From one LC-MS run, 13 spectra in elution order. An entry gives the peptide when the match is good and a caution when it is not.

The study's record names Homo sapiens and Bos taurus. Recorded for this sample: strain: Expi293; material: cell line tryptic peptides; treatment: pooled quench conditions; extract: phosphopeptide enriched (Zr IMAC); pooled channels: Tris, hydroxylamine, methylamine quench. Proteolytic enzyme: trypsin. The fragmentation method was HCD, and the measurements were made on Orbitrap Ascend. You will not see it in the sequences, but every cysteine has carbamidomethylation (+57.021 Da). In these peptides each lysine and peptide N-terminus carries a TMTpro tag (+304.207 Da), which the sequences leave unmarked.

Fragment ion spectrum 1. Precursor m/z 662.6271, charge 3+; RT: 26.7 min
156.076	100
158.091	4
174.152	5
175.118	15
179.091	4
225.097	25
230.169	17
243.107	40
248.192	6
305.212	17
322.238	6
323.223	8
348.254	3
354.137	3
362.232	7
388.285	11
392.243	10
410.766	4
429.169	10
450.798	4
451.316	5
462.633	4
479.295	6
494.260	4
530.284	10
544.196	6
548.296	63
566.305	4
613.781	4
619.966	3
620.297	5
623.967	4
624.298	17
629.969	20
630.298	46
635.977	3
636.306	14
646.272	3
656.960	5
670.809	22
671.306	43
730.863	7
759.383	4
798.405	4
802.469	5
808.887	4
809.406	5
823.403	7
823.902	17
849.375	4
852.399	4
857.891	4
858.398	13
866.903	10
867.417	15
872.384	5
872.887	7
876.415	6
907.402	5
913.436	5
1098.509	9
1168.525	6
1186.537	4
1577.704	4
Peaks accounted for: 156.076 = y_1, 243.107 = y_2, 429.169 = y_4, 670.809 = y_13++, 392.243 = b_1, 646.272 = b_3, 872.384 = b_14++, 225.097 = y_2-H2O, 354.137 = y_3-H2O, 548.296 = b_3-H3PO4, 494.260 = b_7-H3PO4++, 823.403 = b_14-H3PO4++, 629.969 = p-H3PO4+++, 656.960 = p-NH3+++, 305.212 = intact tag, 872.887 = b_14++ M+1
Best match: SSS[Phospho]PRGEASSLNGESH
Conf.: 0.85
Other candidates: SS[Phospho]SPRGEASSLNGESH, 0.05
Same sequence; the site is what is uncertain.
Precursor mass error: -10.9 ppm
Intensity explained: 46%

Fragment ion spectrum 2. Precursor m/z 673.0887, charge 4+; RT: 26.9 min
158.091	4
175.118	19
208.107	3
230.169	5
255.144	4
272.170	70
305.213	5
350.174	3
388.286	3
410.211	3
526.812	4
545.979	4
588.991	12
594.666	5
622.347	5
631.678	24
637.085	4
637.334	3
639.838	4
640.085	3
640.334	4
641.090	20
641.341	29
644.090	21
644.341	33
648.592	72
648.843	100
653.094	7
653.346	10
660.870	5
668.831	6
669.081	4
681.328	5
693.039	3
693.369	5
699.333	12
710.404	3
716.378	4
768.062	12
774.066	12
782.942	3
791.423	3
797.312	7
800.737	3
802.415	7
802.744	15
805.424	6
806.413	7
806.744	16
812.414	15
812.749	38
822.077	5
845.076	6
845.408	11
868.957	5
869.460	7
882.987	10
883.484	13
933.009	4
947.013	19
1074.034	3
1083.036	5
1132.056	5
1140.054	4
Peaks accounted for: 175.118 = y_1, 272.170 = y_2, 797.312 = y_7, 526.812 = b_4++, 782.942 = b_8++, 545.979 = b_9+++, 882.987 = b_10++, 588.991 = b_10+++, 947.013 = b_11++, 631.678 = b_11+++, 693.039 = b_13+++, 158.091 = y_1-NH3, 255.144 = y_2-NH3, 699.333 = y_7-H3PO4, 350.174 = y_7-H3PO4++, 660.870 = b_6-NH3++, 710.404 = b_7-NH3++, 648.592 = p-H3PO4++++, 668.831 = p-NH3++++, 305.213 = intact tag, 648.843 = p-H3PO4++++ M+1, 669.081 = p-NH3++++ M+1, 693.369 = b_13+++ M+1, 883.484 = b_10++ M+1
Best match: EKADREVQAEQPSSSS[Phospho]PR
Conf.: 0.70
Other candidates: EKADREVQAEQPSS[Phospho]SSPR, 0.05; EKADREVQAEQPS[Phospho]SSSPR, 0.05; EKADREVQAEQPSSS[Phospho]SPR, 0.05
Same sequence; the site is what is uncertain.

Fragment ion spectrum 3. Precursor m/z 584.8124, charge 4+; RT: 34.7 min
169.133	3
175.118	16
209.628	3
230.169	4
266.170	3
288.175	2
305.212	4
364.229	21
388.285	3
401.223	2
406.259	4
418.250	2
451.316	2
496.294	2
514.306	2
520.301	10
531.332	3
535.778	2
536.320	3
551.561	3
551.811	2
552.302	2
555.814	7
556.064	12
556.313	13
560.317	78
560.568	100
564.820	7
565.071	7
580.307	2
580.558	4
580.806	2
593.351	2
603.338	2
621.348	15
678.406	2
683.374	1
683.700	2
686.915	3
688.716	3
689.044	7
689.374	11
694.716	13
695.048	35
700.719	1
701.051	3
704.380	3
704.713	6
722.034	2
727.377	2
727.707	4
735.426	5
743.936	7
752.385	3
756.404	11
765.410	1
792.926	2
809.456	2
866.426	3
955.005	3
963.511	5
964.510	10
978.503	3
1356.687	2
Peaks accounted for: 175.118 = y_1, 418.250 = y_3, 209.628 = y_3++, 531.332 = y_4, 266.170 = y_4++, 364.229 = y_6++, 792.926 = y_11++, 406.259 = b_1, 520.301 = b_2, 621.348 = b_3, 752.385 = b_4, 866.426 = b_5, 401.223 = y_3-NH3, 514.306 = y_4-NH3, 686.915 = y_10-H3PO4++, 743.936 = y_11-H3PO4++, 809.456 = y_12-H3PO4++, 603.338 = b_3-H2O, 756.404 = b_9-H3PO4++, 593.351 = a_3, 560.317 = p-H3PO4++++, 580.307 = p-H2O++++, 580.558 = p-NH3++++, 305.212 = intact tag, 560.568 = p-H3PO4++++ M+1, 580.806 = p-NH3++++ M+1
Best match: TNTMNGSKS[Phospho]PVISRR
Conf.: 0.80
Other candidates: TNTMNGS[Phospho]KSPVISRR, 0.15
Same sequence; the site is what is uncertain.

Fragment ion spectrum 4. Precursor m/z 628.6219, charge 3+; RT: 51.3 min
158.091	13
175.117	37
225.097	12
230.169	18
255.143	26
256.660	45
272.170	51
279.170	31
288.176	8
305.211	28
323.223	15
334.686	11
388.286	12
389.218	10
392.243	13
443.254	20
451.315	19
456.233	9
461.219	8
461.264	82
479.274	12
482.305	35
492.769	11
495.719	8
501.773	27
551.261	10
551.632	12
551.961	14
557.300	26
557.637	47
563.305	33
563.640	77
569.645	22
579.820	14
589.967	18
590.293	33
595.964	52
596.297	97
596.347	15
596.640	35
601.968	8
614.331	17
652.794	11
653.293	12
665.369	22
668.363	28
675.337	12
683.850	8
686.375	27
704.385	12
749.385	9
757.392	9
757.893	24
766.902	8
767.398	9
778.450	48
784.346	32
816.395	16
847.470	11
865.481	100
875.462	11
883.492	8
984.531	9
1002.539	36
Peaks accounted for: 175.117 = y_1, 272.170 = y_2, 482.305 = y_4, 596.347 = y_5, 392.243 = b_1, 784.346 = b_4, 158.091 = y_1-NH3, 255.143 = y_2-NH3, 665.369 = y_6-H3PO4, 778.450 = y_7-H3PO4, 865.481 = y_8-H3PO4, 1002.539 = y_9-H3PO4, 501.773 = y_9-H3PO4++, 614.331 = y_11-H3PO4++, 461.264 = b_2-H3PO4, 686.375 = b_4-H3PO4, 495.719 = b_6-H2O++, 652.794 = b_9-H3PO4++, 595.964 = p-H3PO4+++, 225.097 = int HS, 305.211 = intact tag, 596.297 = p-H3PO4+++ M+1, 653.293 = b_9-H3PO4++ M+1
Best match: SS[Phospho]PQHSLS[Phospho]NPLPR
Conf.: 0.95
Other candidates: none in contention
Precursor mass error: -12.0 ppm
Intensity explained: 52%
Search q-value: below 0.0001

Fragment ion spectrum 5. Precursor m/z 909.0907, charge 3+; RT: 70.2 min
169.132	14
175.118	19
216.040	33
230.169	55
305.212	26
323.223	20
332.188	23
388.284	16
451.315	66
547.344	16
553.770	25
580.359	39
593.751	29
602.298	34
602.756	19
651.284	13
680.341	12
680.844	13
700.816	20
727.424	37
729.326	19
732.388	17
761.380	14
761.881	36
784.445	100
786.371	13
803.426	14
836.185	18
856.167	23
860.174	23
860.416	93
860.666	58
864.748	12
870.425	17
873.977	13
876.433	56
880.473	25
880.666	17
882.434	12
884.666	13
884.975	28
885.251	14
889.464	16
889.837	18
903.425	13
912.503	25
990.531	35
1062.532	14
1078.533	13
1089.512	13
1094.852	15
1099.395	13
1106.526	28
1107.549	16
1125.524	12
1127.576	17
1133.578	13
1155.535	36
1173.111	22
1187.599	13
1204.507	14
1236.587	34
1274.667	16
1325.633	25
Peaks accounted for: 451.315 = y_1, 580.359 = y_2, 727.424 = y_3, 784.445 = y_4, 912.503 = y_5, 1155.535 = y_6, 1325.633 = y_8, 761.380 = y_10++, 332.188 = b_3++, 1204.507 = b_8, 602.756 = b_8++, 651.284 = b_9++, 700.816 = b_10++, 729.326 = b_11++, 860.416 = y_12-H2O++, 732.388 = b_4-H2O, 803.426 = b_5-H2O, 1106.526 = b_8-H3PO4, 553.770 = b_8-H3PO4++, 593.751 = b_8-H2O++, 602.298 = b_9-H3PO4++, 680.341 = b_11-H3PO4++, 876.433 = p-H3PO4+++, 216.040 = imm. Y(ph), 305.212 = intact tag, 680.844 = b_11-H3PO4++ M+1
Best match: RSDSAS[Phospho]SEPVGIY[Phospho]QGFEK
Conf.: 0.40
Other candidates: RSDS[Phospho]ASSEPVGIY[Phospho]QGFEK, 0.35; RSDSASS[Phospho]EPVGIY[Phospho]QGFEK, 0.20
Same sequence; the site is what is uncertain.

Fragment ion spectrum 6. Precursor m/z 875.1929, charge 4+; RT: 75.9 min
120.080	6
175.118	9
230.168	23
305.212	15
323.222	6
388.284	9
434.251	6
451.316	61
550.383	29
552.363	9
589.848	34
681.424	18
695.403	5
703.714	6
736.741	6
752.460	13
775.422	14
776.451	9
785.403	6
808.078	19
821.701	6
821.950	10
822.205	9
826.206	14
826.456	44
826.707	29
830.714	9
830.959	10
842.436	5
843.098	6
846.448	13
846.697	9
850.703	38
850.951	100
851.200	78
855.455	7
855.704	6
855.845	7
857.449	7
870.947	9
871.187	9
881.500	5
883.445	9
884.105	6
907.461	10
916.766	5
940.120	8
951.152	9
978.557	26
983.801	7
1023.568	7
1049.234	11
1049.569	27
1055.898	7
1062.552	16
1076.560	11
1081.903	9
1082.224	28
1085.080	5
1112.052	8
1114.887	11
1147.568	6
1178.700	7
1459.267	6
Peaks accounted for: 451.316 = y_1, 550.383 = y_2, 681.424 = y_3, 752.460 = y_4, 881.500 = y_5, 978.557 = y_6, 434.251 = b_1, 1062.552 = y_14-H3PO4++, 1178.700 = b_6-H3PO4, 589.848 = b_6-H3PO4++, 850.703 = p-H3PO4++++, 305.212 = intact tag, 850.951 = p-H3PO4++++ M+1, 851.200 = p-H3PO4++++ M+2
Best match: ESVKGS[Phospho]PKESMEAS[Phospho]PEAMVK
Conf.: 0.45
Other candidates: ESVKGS[Phospho]PKES[Phospho]MEASPEAMVK, 0.20; ES[Phospho]VKGSPKESMEAS[Phospho]PEAMVK, 0.15; ES[Phospho]VKGSPKES[Phospho]MEASPEAMVK, 0.05
Same sequence; the site is what is uncertain.

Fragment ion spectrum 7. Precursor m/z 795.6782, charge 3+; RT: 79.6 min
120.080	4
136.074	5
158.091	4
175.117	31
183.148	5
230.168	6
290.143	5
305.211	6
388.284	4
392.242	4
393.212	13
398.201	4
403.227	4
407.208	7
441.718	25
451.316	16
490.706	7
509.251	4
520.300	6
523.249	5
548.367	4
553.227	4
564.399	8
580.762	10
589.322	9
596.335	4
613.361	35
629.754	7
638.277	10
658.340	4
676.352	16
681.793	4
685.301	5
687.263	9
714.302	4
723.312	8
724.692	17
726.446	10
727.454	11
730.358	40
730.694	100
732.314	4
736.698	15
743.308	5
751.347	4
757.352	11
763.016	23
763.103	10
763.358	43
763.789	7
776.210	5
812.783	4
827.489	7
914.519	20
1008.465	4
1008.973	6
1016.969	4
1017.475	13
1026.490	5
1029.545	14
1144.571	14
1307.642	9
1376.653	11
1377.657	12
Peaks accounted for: 175.117 = y_1, 290.143 = y_2, 403.227 = y_3, 613.361 = y_5, 726.446 = y_6, 827.489 = y_7, 914.519 = y_8, 1029.545 = y_9, 1144.571 = y_10, 1307.642 = y_11, 392.242 = b_1, 520.300 = b_2, 158.091 = y_1-NH3, 596.335 = y_5-NH3, 1376.653 = y_12-H3PO4, 757.352 = y_13-H3PO4++, 589.322 = b_3-H3PO4, 676.352 = b_4-H3PO4, 407.208 = b_5-H3PO4++, 490.706 = b_6-H3PO4++, 629.754 = b_8-H3PO4++, 687.263 = b_9-H3PO4++, 763.016 = p-H3PO4+++, 136.074 = imm. Y, 305.211 = intact tag, 1377.657 = y_12-H3PO4 M+1
Best match: SQS[Phospho]SHS[Phospho]YDDSTLPLIDR
Conf.: 0.75
Other candidates: SQSS[Phospho]HS[Phospho]YDDSTLPLIDR, 0.25
Same sequence; the site is what is uncertain.

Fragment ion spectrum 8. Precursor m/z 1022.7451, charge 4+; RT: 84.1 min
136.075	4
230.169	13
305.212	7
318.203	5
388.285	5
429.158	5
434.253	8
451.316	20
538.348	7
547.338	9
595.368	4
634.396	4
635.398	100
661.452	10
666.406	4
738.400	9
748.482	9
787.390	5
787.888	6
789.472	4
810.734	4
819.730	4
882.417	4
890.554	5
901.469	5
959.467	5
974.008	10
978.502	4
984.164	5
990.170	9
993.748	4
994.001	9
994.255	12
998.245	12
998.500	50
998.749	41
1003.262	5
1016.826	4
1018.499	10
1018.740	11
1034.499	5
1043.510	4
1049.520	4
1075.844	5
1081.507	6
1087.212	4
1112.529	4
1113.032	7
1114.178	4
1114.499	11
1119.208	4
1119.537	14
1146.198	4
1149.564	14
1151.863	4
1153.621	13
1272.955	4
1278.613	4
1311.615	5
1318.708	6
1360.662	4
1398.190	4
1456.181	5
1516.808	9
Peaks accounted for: 451.316 = y_1, 538.348 = y_2, 635.398 = y_3, 318.203 = y_3++, 748.482 = y_4, 890.554 = y_6, 1318.708 = y_10, 1516.808 = y_12, 789.472 = b_5, 1114.178 = b_28+++, 1151.863 = b_29+++, 1153.621 = b_9-H3PO4, 787.390 = b_12-H3PO4++, 998.245 = p-H3PO4++++, 1018.499 = p-NH3++++, 429.158 = int PSED, 136.075 = imm. Y, 305.212 = intact tag, 787.888 = b_12-H3PO4++ M+1, 998.500 = p-H3PO4++++ M+1, 998.749 = p-H3PO4++++ M+2, 1018.740 = p-NH3++++ M+1
Best match: GLLSNHTGS[Phospho]PRS[Phospho]PSTTYLHTPTPSEDAAIPSK
Conf.: 0.65
Other candidates: GLLSNHT[Phospho]GSPRS[Phospho]PSTTYLHTPTPSEDAAIPSK, 0.10
Same sequence; the site is what is uncertain.

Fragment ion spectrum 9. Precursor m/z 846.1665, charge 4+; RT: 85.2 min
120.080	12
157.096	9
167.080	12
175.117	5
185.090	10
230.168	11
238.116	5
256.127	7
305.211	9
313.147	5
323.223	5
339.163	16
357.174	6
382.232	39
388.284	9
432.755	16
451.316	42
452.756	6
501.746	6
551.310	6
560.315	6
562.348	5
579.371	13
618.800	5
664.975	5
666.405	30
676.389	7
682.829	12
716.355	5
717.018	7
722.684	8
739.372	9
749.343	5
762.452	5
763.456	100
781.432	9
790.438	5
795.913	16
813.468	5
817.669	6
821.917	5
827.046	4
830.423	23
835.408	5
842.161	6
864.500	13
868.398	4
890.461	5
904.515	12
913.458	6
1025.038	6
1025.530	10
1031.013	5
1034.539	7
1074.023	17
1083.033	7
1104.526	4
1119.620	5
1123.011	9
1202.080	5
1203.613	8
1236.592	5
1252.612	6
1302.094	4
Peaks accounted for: 451.316 = y_1, 579.371 = y_2, 666.405 = y_3, 763.456 = y_4, 382.232 = y_4++, 864.500 = y_5, 432.755 = y_5++, 1119.620 = y_8, 560.315 = y_8++, 501.746 = b_6++, 1236.592 = b_8, 618.800 = b_8++, 682.829 = b_9++, 739.372 = b_10++, 795.913 = b_11++, 562.348 = y_2-NH3, 551.310 = y_8-H2O++, 904.515 = b_6-H3PO4, 452.756 = b_6-H3PO4++, 830.423 = b_12-H3PO4++, 1083.033 = b_17-H3PO4++, 1123.011 = b_17-H2O++, 157.096 = int PS-CO, 167.080 = int PS-H2O, 185.090 = int PS, 238.116 = int PSA-H2O, 256.127 = int PSA, 313.147 = int PSQ, 357.174 = int PSAT, 120.080 = imm. F, 305.211 = intact tag
Best match: SVSTRS[Phospho]PHQLLS[Phospho]PSSFSPSATPSQK
Conf.: 0.40
Other candidates: SVS[Phospho]TRSPHQLLS[Phospho]PSSFSPSATPSQK, 0.15; SVSTRS[Phospho]PHQLLSPSSFS[Phospho]PSATPSQK, 0.10; S[Phospho]VSTRSPHQLLS[Phospho]PSSFSPSATPSQK, 0.10
Same sequence; the site is what is uncertain.

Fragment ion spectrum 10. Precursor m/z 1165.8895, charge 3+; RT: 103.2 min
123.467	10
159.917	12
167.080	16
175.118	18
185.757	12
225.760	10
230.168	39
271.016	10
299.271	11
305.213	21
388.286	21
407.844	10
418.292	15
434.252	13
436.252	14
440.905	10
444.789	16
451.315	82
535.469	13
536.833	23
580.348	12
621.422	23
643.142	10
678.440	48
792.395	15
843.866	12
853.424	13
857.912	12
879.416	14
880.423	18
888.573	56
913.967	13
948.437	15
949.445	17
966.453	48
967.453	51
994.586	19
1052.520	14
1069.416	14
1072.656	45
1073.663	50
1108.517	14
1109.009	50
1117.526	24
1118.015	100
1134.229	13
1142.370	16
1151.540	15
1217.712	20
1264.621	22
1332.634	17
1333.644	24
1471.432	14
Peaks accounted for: 451.315 = y_1, 621.422 = y_3, 678.440 = y_4, 888.573 = y_6, 444.789 = y_6++, 1072.656 = y_8, 536.833 = y_8++, 580.348 = y_9++, 436.252 = b_1, 792.395 = b_4, 879.416 = b_5, 966.453 = b_6, 1108.517 = y_19-NH3++, 948.437 = b_6-H2O, 1332.634 = b_10-H3PO4, 305.213 = intact tag, 949.445 = b_6-H2O M+1, 967.453 = b_6 M+1, 1073.663 = y_8 M+1, 1333.644 = b_10-H3PO4 M+1
Best match: MQNNSSPSIS[Phospho]PNTSFTSDGSPSPLGGIK
Conf.: 0.45
Other candidates: MQNNSSPS[Phospho]ISPNTSFTSDGSPSPLGGIK, 0.15; MQNNSSPSISPNTSFTSDGS[Phospho]PSPLGGIK, 0.10; MQNNSSPSISPNTSFTS[Phospho]DGSPSPLGGIK, 0.05
Same sequence; the site is what is uncertain.

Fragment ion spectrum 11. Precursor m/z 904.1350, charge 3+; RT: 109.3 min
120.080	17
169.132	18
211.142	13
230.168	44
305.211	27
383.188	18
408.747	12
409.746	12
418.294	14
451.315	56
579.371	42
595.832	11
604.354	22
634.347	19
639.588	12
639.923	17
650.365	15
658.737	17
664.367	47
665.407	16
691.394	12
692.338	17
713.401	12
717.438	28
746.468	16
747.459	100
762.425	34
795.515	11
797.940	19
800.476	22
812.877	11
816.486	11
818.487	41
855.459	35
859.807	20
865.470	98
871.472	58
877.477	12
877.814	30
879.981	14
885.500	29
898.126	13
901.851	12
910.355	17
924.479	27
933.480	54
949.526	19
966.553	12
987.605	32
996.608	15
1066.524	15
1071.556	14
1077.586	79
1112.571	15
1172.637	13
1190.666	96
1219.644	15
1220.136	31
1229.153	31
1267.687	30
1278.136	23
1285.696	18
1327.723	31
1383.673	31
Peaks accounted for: 451.315 = y_1, 579.371 = y_3, 747.459 = y_5, 1383.673 = y_11, 692.338 = y_11++, 418.294 = b_1, 604.354 = b_3, 717.438 = b_4, 818.487 = b_5, 949.526 = b_6, 1077.586 = b_7, 1190.666 = b_8, 1327.723 = b_9, 664.367 = b_9++, 762.425 = b_11++, 797.940 = b_12++, 855.459 = b_13++, 1066.524 = b_17++, 816.486 = y_6-H3PO4, 408.747 = y_6-H3PO4++, 1285.696 = y_11-H3PO4, 800.476 = b_5-H2O, 933.480 = b_15-H3PO4++, 871.472 = p-H3PO4+++, 898.126 = p-H2O+++, 383.188 = int PVAD, 305.211 = intact tag
Best match: LGELTMQLHPVADSS[Phospho]PAGAK
Conf.: 0.95
Other candidates: none in contention
Precursor mass error: -8.3 ppm
Intensity explained: 56%

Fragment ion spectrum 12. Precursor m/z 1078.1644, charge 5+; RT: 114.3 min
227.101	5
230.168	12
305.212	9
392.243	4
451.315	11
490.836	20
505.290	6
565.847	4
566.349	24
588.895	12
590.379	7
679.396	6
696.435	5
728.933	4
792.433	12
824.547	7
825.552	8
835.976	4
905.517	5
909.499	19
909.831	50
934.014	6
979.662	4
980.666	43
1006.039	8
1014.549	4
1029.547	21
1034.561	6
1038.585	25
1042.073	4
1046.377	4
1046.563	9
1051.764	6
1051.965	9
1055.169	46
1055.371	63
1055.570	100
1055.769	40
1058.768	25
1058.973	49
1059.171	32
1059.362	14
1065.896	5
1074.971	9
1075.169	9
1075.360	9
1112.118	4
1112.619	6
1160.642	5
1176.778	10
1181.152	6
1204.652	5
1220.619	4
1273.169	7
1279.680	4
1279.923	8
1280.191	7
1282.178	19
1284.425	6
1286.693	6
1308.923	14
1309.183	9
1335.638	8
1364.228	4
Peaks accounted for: 451.315 = y_1, 980.666 = y_3, 490.836 = y_3++, 1176.778 = y_5, 588.895 = y_5++, 696.435 = y_7++, 1038.585 = y_13++, 1112.118 = y_14++, 909.499 = y_19+++, 392.243 = b_1, 590.379 = b_3, 792.433 = b_5, 905.517 = b_6, 1034.561 = b_7, 1220.619 = b_9, 1335.638 = b_10, 934.014 = b_12++, 1006.039 = b_14++, 1055.570 = b_15++, 1160.642 = b_17++, 1046.563 = b_15-H2O++, 1282.178 = b_20-H3PO4++, 305.212 = intact tag, 909.831 = y_19+++ M+1, 1112.619 = y_14++ M+1
Best match: SVVSDLEADDVKGSVPLSSS[Phospho]PPATHFPDETEITNPVPKK
Conf.: 0.65
Other candidates: SVVSDLEADDVKGSVPLSS[Phospho]SPPATHFPDETEITNPVPKK, 0.10; SVVSDLEADDVKGSVPLS[Phospho]SSPPATHFPDETEITNPVPKK, 0.10
Same sequence; the site is what is uncertain.

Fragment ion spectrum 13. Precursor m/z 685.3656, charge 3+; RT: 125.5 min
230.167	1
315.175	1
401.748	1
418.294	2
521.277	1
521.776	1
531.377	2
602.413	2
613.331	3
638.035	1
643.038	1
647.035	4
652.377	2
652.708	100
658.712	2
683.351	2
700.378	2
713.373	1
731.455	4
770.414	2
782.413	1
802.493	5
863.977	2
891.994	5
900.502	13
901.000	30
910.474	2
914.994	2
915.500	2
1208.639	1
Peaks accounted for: 418.294 = b_1, 531.377 = b_2, 602.413 = b_3, 731.455 = b_4, 802.493 = b_5, 315.175 = y_3-H3PO4, 700.378 = y_6-H3PO4, 521.277 = y_9-H3PO4++, 613.331 = y_11-H3PO4++, 713.373 = y_13-H3PO4++, 652.708 = p-H3PO4+++, 521.776 = y_9-H3PO4++ M+1
Best match: LLAEALNQVTQRAS[Phospho]R
Conf.: 0.90
Other candidates: LLAEALNQVT[Phospho]QRASR, 0.10
Same sequence; the site is what is uncertain.
Precursor mass error: -12.5 ppm
Intensity explained: 63%